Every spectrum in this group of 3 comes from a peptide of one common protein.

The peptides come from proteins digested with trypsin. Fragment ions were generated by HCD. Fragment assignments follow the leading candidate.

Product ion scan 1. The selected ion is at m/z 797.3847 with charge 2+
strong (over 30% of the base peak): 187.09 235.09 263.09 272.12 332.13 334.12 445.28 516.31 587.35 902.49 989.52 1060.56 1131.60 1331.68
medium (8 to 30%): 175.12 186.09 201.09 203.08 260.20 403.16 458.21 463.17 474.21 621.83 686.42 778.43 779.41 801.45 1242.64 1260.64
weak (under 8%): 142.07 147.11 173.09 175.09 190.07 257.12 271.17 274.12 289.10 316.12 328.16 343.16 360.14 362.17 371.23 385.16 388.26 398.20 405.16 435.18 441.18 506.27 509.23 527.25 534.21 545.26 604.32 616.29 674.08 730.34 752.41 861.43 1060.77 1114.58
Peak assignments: 989.52 (y10), 1060.56 (y11), 235.09 (a2), 263.09 (b2), 587.35 (y6), 1131.60 (y12), 334.12 (b3), 272.12 (internal-AEA), 445.28 (y4), 516.31 (y5), 1331.68 (y14), 902.49 (y9), 332.13 (internal-MAE), 686.42 (y7), 201.09 (internal-AE), 403.16 (internal-MAEA), 1260.64 (y13), 1242.64 (y13-H2O), 463.17 (b4), 260.20 (y2), 203.08 (internal-MA), 186.09 (internal-GQ), 343.16 (internal-AEAA), 534.21 (b5), 173.09 (internal-AE-CO), 328.16 (internal-AAGQ), 175.09 (internal-MA-CO), 388.26 (y3), 1114.58 (y12-NH3), 371.23 (y3-NH3), 257.12 (internal-AGQ), 316.12 (b3-H2O), 147.11 (y1)
Plausible peptides:
1) MMAEAASTDVAAGQIK (high)

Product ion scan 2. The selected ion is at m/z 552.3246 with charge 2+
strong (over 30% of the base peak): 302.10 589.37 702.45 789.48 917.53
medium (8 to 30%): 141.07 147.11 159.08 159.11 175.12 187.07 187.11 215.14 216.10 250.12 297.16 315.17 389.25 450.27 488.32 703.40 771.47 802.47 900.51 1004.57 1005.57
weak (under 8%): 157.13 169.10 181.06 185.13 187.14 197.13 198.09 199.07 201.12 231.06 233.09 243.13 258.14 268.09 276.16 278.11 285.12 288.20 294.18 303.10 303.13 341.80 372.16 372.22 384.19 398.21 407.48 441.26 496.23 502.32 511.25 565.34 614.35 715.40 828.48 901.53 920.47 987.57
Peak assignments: 789.48 (y7), 589.37 (y5), 702.45 (y6), 917.53 (y8), 1005.57 (y9 isotope), 488.32 (y4), 1004.57 (y9), 389.25 (y3), 450.27 (y8-H2O^2+), 187.11 (b2), 216.10 (internal-SQ), 297.16 (b3-H2O), 175.12 (y1), 215.14 (internal-LT), 315.17 (b3), 900.51 (y8-NH3), 159.11 (a2), 771.47 (y7-H2O), 285.12 (internal-SQS-H2O), 303.13 (internal-SQS), 715.40 (b7), 169.10 (b2-H2O), 197.13 (internal-LT-H2O), 384.19 (b4-H2O), 288.20 (y2), 198.09 (internal-SQ-H2O), 201.12 (internal-SL), 372.22 (y3-NH3), 187.14 (internal-LT-CO)
Plausible peptides:
1) VSQSLTVTLR (high)

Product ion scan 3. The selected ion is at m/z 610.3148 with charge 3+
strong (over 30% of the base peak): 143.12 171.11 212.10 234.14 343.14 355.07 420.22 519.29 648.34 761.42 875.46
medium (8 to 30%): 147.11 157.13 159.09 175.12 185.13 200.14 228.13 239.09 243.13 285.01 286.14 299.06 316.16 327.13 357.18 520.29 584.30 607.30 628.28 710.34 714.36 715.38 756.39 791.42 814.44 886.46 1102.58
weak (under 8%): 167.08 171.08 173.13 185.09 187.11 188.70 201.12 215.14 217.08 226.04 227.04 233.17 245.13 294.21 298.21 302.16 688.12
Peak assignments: 143.12 (a2), 420.22 (y3), 212.10 (internal-PN), 519.29 (y4), 648.34 (y5), 171.11 (b2), 761.42 (y6), 234.14 (y2), 343.14 (internal-PNM), 875.46 (y7), 628.28 (b6), 228.13 (internal-NL), 159.09 (imm W), 286.14 (b3), 1102.58 (y9), 886.46 (y15^2+), 243.13 (internal-IE), 200.14 (internal-NL-CO), 147.11 (y1), 357.18 (internal-NIE), 327.13 (internal-DPN), 215.14 (internal-IE-CO)
Plausible peptides:
1) GLDPNMVNLNIEVWSK (high)

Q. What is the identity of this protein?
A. Outer membrane protein (B9G79_05480, A0A1Z3ND74, Bdellovibrio bacteriovorus).

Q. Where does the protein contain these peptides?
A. GLDPNMVNLNIEVWSK (23-38), VSQSLTVTLR (97-106), MMAEAASTDVAAGQIK (199-214).

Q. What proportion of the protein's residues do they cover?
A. 42 of the 226 residues, or 19%.